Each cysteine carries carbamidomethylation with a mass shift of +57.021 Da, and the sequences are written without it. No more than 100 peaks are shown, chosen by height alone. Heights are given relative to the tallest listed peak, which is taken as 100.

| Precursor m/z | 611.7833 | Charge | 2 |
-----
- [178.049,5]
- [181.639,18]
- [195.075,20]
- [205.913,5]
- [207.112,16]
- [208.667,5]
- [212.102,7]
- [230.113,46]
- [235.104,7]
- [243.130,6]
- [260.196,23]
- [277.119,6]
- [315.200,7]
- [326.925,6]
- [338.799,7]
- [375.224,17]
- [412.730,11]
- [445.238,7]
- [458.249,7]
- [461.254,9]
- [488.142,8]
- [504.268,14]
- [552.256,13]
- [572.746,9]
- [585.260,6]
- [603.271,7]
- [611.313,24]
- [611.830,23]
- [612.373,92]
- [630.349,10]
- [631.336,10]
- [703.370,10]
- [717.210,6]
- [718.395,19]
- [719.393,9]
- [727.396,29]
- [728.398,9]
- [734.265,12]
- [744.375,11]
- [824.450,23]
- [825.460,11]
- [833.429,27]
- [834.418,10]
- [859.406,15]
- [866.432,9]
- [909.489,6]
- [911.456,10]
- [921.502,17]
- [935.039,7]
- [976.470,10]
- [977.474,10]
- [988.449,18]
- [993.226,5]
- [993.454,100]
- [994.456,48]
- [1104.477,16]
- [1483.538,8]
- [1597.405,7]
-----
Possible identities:
1) TQCDTLEDLK	99%
Formula: C49H83N13O21S | Calculated mass: 1221.5547 Da | Explained intensity: 39% | Backbone bonds with an ion: 6 of 9 | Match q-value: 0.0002 | Taxon: Saccharomyces cerevisiae | Termini: one end was not made by the enzyme
Peak assignments: 993.454 [y8+] | 994.456 [y8+ 13C] | 230.113 [b2+] | 833.429 [y7+] | 260.196 [y2+] | 718.395 [y6+] | 375.224 [y3+] | 1104.477 [y9-NH3+] | 504.268 [y4+] | 552.256 [y9-H2O++] | 719.393 [y6+ 13C] | 488.142 [b4-NH3+] | 603.271 [prec-NH3++] | 212.102 [b2-H2O+]

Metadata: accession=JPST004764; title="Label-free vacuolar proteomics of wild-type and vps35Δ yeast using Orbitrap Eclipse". Sample species: Saccharomyces cerevisiae. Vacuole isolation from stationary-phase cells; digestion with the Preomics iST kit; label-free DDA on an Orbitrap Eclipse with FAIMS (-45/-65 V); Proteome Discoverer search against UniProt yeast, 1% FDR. Recorded for this sample: strain: BY4741; material: isolated vacuoles; genotype: wild type; time: stationary phase. The protein sample was treated with trypsin for digestion. Acquired on Orbitrap Eclipse with HCD.